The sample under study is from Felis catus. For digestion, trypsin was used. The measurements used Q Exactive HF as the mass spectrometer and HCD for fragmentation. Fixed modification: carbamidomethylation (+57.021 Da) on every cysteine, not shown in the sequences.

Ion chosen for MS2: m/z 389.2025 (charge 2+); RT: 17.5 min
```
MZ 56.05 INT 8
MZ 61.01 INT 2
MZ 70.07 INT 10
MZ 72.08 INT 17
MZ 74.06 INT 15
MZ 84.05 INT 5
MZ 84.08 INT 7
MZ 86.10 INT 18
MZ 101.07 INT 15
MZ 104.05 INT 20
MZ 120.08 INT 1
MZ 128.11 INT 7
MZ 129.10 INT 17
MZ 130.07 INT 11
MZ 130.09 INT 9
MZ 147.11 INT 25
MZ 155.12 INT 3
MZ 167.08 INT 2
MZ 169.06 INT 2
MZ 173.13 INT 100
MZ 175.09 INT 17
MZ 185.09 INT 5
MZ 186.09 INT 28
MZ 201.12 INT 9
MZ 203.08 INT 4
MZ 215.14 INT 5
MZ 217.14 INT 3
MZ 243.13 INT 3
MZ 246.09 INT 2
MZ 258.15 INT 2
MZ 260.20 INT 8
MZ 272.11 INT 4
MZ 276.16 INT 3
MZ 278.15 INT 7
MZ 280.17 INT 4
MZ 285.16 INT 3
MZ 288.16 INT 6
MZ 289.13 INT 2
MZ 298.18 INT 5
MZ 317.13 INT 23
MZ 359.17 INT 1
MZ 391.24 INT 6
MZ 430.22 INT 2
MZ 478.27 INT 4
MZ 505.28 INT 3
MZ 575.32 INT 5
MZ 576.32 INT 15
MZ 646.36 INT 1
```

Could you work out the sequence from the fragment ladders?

From precursor m/z 389.2025 and charge 2+, the neutral mass comes to 776.390 Da.

From the C-terminus, the y series, with water plus one proton (19.018) as its origin:
y1 147.11: +128.09 = K
y2 278.15: +131.04 = M
y3 391.24: +113.09 = L/I
y4 478.27: +87.03 = S
y5 575.32: +97.05 = P
y6 646.36: +71.04 = A
Difference between MH+ and the last y ion: 131.04 = M

The matched peptide is MAPSIMK, calculated mass 776.392 Da. Note that the steps do not separate L from I.

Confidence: 0.99
Assigned peaks: 147.11 is y1+ +K, 278.15 is y2+ +M, 391.24 is y3+ +I, 478.27 is y4+ +S, 575.32 is y5+ +P, 288.16 is y5++, 646.36 is y6+ +A, 203.08 is b2+ +MA, 129.10 is y1-H2O+, 130.09 is y1-NH3+, 175.09 is a2+, 280.17 is int(PSI-H2O), 298.18 is int(PSI), 70.07 is P immonium, 84.08 is K-NH3 immonium, 86.10 is L/I immonium, 104.05 is M immonium